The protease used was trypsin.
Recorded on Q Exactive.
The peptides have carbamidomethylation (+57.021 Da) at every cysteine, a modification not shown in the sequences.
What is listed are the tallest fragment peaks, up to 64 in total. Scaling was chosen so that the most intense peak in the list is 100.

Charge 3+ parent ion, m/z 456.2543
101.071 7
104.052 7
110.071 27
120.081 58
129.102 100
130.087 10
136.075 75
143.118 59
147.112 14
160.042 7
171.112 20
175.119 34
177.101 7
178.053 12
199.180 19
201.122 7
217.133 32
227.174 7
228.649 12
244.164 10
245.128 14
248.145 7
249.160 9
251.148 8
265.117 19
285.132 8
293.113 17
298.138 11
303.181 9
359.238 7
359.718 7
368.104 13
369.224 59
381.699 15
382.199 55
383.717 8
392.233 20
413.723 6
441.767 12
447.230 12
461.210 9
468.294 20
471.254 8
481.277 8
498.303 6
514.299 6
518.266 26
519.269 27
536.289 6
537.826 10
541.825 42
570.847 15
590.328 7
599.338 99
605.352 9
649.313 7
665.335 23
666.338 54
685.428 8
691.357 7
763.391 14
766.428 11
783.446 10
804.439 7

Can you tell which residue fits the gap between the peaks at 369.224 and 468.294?
Gap 99.070: valine (V), residue mass 99.068.

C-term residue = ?
R (arginine).

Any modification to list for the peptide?
No, none.

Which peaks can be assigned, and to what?
- 110.07: immonium H
- 136.08: immonium Y
- 175.12: y1
- 265.12: a2
- 293.11: b2
- 303.18: y5²⁺
- 359.72: y6²⁺
- 369.22: y3
- 381.70: b6²⁺
- 468.29: y4
- 481.28: y8²⁺
- 537.83: y9²⁺
- 605.35: y5
- 649.31: b5

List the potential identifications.
YEIKDIHVPPR (confidence 0.99)

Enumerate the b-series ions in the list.
b2, b5 and b6.

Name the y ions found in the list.
y1, y3, y4, y5, y6, y8 and y9.

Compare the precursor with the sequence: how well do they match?
A theoretical m/z of 456.2541 puts the error at +0.4 ppm.